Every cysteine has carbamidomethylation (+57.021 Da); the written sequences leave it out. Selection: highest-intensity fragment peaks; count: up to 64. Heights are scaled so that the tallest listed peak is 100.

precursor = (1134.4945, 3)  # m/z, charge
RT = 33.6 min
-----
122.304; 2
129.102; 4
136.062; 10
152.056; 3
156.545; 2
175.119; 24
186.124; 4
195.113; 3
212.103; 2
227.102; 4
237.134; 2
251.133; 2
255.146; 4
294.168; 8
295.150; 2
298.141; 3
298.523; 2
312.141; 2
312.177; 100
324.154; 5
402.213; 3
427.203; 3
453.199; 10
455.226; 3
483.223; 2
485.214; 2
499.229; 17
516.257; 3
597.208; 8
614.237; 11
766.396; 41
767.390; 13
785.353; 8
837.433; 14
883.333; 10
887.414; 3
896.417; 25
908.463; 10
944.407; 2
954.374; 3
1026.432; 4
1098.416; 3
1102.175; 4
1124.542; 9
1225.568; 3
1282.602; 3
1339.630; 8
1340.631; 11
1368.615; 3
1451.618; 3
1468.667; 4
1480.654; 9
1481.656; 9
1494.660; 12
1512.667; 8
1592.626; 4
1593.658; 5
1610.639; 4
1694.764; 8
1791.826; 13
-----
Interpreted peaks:
mz,ion
175.119,y(1)
312.177,y(2)
427.203,y(3)
766.396,y(6)
837.433,y(7)
908.463,y(8)
1124.542,y(10)
1225.568,y(11)
1282.602,y(12)
1339.630,y(13)
1468.667,y(14)
1694.764,y(16)
1791.826,y(17)
896.417,y(17)^2
1451.618,y(30)^2
186.124,b(2)
614.237,b(5)
883.333,b(8)
954.374,b(9)
1098.416,b(11)
1610.639,b(17)
294.168,y(2)-H2O
295.150,y(2)-NH3
887.414,y(17)-H2O^2
255.146,b(3)-H3PO4
402.213,b(4)-H3PO4
516.257,b(5)-H3PO4
597.208,b(5)-NH3
785.353,b(8)-H3PO4
1368.615,b(15)-H3PO4
1512.667,b(17)-H3PO4
1592.626,b(17)-H2O
195.113,internal-PP
212.103,internal-NP
227.102,internal-PE
298.141,internal-PEA
324.154,internal-PPE
453.199,internal-PPEE
455.226,internal-PNKD
1340.631,y(13)+i
Candidate peptides: {"KGS(ph)FNPGDASGPEAAGSPPEEGGTSEAAPNKDHR": "confident"}
Mods: phosphorylation on S3; Error: +0.7 ppm; Intensity explained: 79%; Bonds covered: 19 of 33; Order taken from the database: K1-G2, S3-F4, P6-D8, S10-G11, P12-S17, P19-E20, S25-E26, P29-K31

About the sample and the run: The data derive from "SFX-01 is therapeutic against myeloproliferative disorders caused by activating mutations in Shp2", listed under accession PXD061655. This one is from Mus musculus. Sample details: material: CD11b+ myeloid bone marrow cells; genotype: Ptpn11 D61G heterozygous; time: 2 h; medium: serum-free medium; extract: TiO2-enriched phosphopeptides. Cleaved with trypsin. What were the spectra measured on? Q Exactive.